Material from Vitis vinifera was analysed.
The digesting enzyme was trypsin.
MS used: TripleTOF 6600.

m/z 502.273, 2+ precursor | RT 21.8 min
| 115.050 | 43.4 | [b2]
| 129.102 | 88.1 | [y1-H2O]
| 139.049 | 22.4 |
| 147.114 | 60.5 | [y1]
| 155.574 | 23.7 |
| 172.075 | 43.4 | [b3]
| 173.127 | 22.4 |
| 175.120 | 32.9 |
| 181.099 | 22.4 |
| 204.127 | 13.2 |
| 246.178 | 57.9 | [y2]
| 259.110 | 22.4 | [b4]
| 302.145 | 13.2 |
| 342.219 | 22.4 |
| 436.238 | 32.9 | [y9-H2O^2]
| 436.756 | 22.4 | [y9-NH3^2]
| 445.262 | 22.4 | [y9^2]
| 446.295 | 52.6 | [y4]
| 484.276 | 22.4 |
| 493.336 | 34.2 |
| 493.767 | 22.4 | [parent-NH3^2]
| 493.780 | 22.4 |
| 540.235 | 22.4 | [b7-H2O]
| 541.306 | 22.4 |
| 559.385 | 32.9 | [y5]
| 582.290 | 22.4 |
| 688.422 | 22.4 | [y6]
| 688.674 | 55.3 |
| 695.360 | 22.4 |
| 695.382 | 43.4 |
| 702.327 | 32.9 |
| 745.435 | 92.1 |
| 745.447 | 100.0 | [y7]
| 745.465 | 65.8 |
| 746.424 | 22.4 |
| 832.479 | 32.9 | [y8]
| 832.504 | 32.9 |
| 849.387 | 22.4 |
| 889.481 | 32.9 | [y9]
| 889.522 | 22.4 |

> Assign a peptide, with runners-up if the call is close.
{"GGGSGELTVVK": 0.99}